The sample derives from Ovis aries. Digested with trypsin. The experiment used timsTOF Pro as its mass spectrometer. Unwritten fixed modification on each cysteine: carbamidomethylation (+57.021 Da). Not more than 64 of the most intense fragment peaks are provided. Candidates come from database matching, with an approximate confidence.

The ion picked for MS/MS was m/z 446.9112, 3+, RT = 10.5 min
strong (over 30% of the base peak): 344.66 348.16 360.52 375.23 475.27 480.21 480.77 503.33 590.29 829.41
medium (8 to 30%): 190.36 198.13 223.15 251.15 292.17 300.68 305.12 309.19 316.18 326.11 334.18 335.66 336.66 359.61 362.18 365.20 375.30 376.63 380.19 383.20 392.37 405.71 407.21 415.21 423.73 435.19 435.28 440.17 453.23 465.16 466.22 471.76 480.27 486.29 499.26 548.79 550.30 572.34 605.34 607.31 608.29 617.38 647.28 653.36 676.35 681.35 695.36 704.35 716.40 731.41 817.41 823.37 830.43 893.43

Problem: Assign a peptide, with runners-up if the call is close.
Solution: ELHLDNNKLSR (almost certain)

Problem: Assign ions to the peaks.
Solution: 300.68 (y5-17^2); 309.19 (y5^2); 362.18 (b3-18); 375.23 (y3); 380.19 (b3); 415.21 (y7-17^2); 423.73 (y7^2); 471.76 (y8-17^2); 475.27 (b4-18); 480.27 (y8^2); 503.33 (y4); 548.79 (y9^2); 590.29 (b5-18); 605.34 (y10^2); 608.29 (b5); 617.38 (y5); 731.41 (y6); 829.41 (y7-17)